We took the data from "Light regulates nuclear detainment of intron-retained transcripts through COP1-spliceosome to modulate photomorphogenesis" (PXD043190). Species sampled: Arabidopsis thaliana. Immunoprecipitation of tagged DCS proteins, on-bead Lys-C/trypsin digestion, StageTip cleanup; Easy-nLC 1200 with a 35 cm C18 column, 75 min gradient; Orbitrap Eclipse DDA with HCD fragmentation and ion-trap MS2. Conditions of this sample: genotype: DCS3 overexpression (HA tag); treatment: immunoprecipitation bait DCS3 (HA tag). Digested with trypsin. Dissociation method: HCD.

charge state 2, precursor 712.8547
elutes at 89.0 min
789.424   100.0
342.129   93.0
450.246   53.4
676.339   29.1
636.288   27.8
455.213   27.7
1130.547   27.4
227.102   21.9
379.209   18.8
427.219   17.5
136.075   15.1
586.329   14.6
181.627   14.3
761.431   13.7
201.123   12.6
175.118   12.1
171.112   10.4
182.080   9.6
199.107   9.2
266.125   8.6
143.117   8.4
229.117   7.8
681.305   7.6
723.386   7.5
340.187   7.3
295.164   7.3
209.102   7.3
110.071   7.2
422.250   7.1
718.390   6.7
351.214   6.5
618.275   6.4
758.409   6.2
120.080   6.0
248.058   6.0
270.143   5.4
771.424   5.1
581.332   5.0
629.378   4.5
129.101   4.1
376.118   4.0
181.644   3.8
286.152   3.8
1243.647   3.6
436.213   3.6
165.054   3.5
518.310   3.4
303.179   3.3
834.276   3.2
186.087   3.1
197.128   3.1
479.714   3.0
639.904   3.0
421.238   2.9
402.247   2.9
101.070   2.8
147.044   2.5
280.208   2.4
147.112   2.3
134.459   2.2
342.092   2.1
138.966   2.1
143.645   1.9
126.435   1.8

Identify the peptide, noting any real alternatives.
1. AHGLAPEIPEDLY (99%)

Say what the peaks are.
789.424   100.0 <b8>
342.129   93.0 <int. PED>
450.246   53.4 <b5>
676.339   29.1 <b7>
636.288   27.8 <y5>
455.213   27.7 <int. IPED>
1130.547   27.4 <b11>
227.102   21.9 <int. PE>
379.209   18.8 <b4>
427.219   17.5 <n/a>
136.075   15.1 <imm Y>
586.329   14.6 <n/a>
181.627   14.3 <n/a>
761.431   13.7 <a8>
201.123   12.6 <int. DL-CO>
175.118   12.1 <n/a>
171.112   10.4 <int. GL>
182.080   9.6 <y1>
199.107   9.2 <int. PE-CO>
266.125   8.6 <b3>
143.117   8.4 <int. GL-CO>
229.117   7.8 <int. DL>
681.305   7.6 <int. PEIPED>
723.386   7.5 <n/a>
340.187   7.3 <int. PEI>
295.164   7.3 <y2>
209.102   7.3 <b2>
110.071   7.2 <imm H>
422.250   7.1 <a5>
718.390   6.7 <n/a>
351.214   6.5 <a4>
618.275   6.4 <y5-H2O>
758.409   6.2 <n/a>
120.080   6.0 <n/a>
248.058   6.0 <n/a>
270.143   5.4 <n/a>
771.424   5.1 <n/a>
581.332   5.0 <n/a>
629.378   4.5 <n/a>
129.101   4.1 <n/a>
376.118   4.0 <n/a>
181.644   3.8 <n/a>
286.152   3.8 <n/a>
1243.647   3.6 <n/a>
436.213   3.6 <n/a>
165.054   3.5 <n/a>
518.310   3.4 <n/a>
303.179   3.3 <n/a>
834.276   3.2 <n/a>
186.087   3.1 <n/a>
197.128   3.1 <n/a>
479.714   3.0 <n/a>
639.904   3.0 <n/a>
421.238   2.9 <n/a>
402.247   2.9 <n/a>
101.070   2.8 <n/a>
147.044   2.5 <n/a>
280.208   2.4 <n/a>
147.112   2.3 <n/a>
134.459   2.2 <n/a>
342.092   2.1 <n/a>
138.966   2.1 <n/a>
143.645   1.9 <n/a>
126.435   1.8 <n/a>

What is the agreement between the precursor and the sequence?
From the calculated m/z, 712.8564, an error of -2.5 ppm follows.

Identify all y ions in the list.
y1, y2 and y5.

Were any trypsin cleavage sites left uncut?
Missed sites: 0.